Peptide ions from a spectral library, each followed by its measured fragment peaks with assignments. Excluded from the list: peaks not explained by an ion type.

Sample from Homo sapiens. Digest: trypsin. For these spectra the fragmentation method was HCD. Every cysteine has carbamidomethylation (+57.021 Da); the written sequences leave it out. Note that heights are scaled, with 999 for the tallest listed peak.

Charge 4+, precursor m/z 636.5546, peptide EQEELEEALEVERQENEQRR
101.071 73 immonium Q
102.055 252 a1+
175.119 146 y1+
185.127 56 internal-AL
215.139 229 internal-EL-CO
230.144 85 y3++
231.097 57 internal-EE-CO
240.098 701 b2-H2O+
241.081 193 b2-NH3+
243.133 111 internal-EL
258.108 108 b2+
259.092 269 internal-EE
351.685 91 y5++
354.165 54 internal-EEL-H2O
369.140 284 b3-H2O+
372.175 46 internal-EEL
498.184 142 b4-H2O+
529.278 89 y12+++
552.952 181 y13+++
553.287 231 y13+++ isotope
558.290 43 y8++
595.966 487 y14+++
614.293 47 y9-NH3++
638.980 999 y15+++
676.675 782 y16+++
719.689 418 y17+++
720.023 659 y17+++ isotope
728.348 62 y11-NH3++
728.855 91 y11-NH3++ isotope
762.703 706 y18+++
793.401 63 y12++
820.405 67 y13-NH3++
820.913 73 y13-NH3++ isotope
828.929 99 y13++
884.935 77 y14-NH3++
893.447 95 y14++
949.453 63 y15-NH3++
957.959 52 y15++
958.466 78 y15++ isotope
1014.508 48 y16++
Probability correct: 0.99